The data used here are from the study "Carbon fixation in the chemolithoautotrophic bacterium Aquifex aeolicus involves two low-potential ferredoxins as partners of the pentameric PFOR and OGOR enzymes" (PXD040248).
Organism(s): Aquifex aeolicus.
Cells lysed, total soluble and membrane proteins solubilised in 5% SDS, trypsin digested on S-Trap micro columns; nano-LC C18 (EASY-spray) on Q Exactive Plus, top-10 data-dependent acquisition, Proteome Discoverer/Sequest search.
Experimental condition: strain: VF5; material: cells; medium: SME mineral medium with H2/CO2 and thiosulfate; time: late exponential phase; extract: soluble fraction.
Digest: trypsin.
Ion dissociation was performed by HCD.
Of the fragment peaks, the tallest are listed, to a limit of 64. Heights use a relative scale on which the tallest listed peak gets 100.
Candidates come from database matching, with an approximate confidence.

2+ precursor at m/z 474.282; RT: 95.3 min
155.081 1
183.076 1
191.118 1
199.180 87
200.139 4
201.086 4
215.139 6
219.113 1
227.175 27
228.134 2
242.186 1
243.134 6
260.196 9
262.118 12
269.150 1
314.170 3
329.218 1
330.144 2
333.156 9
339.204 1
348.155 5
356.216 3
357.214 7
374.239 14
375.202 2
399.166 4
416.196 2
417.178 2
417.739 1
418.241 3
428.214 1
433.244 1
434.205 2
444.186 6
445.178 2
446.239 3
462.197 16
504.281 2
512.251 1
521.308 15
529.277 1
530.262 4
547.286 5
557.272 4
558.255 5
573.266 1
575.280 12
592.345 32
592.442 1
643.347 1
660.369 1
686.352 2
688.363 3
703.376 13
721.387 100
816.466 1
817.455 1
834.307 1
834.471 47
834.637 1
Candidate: ILEAFNIK, confident
Mods: none
Chemical formula: C45H74N10O12
Calculated monoisotopic mass: 946.5488 Da
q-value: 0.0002
From protein: Polyribonucleotide nucleotidyltransferase (pnp, O66593)
Location: 254-261
Protein's organism: Aquifex aeolicus
Precursor neutral mass: 946.549 Da
Fragment matches: internal EA-H2O at 183.076, internal AF-CO at 191.118, a2 at 199.180, internal NI-CO at 200.139, internal EA at 201.086, internal LE-CO at 215.139, internal AF at 219.113, b2 at 227.175, internal NI at 228.134, y2-H2O at 242.186, internal LE at 243.134, y2 at 260.196, internal FN at 262.118, internal LEA at 314.170, internal EAF-H2O at 330.144, internal AFN at 333.156, internal EAF at 348.155, b3 at 356.216, y3-NH3 at 357.214, y3 at 374.239, internal FNI at 375.202, y7(2+) at 417.739, internal AFNI at 446.239, internal EAFN at 462.197, y4-NH3 at 504.281, y4 at 521.308, y5 at 592.345, a6 at 660.369, b6 at 688.363, y6-H2O at 703.376, y6 at 721.387, y7-H2O at 816.466, y7 at 834.471